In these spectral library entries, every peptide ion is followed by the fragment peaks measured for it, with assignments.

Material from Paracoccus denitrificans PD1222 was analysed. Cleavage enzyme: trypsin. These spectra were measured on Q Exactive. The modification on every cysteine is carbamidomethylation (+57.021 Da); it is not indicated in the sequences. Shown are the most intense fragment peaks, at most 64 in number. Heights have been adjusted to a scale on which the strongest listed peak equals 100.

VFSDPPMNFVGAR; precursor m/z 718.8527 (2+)
101.071	22	?
102.056	6	?
104.054	6	imm M
110.072	30	?
120.081	100	imm F
129.066	6	?
129.103	21	?
130.065	19	?
136.076	28	?
143.082	6	?
143.118	13	?
147.113	12	?
157.134	88	?
158.093	6	y1-NH3
159.092	26	?
173.092	20	?
175.119	46	y1
183.113	6	?
183.149	6	?
185.129	75	?
185.165	7	?
186.087	14	?
187.108	23	?
191.085	12	?
197.129	14	?
201.087	27	?
215.103	13	?
219.150	69	a2
240.099	12	?
242.150	13	?
247.145	47	b2
256.107	12	?
256.166	17	?
257.092	6	?
258.109	20	?
274.120	6	?
297.119	6	?
303.178	6	y3
311.137	12	?
334.178	7	b3
369.143	7	?
385.198	6	?
494.756	81	y9 2+
497.193	6	?
663.350	6	?
673.400	19	?
801.462	6	?
820.417	6	?
877.447	7	?
891.448	23	y8
964.511	13	?
984.992	7	?
988.504	94	y9
992.461	6	?
1051.560	26	?
1063.504	17	?
1065.562	6	?
1162.575	13	?
1190.556	12	y11
1198.624	29	?
1269.641	17	?
1270.672	13	?
1382.735	6	?
1383.739	6	?
Confidence: 99%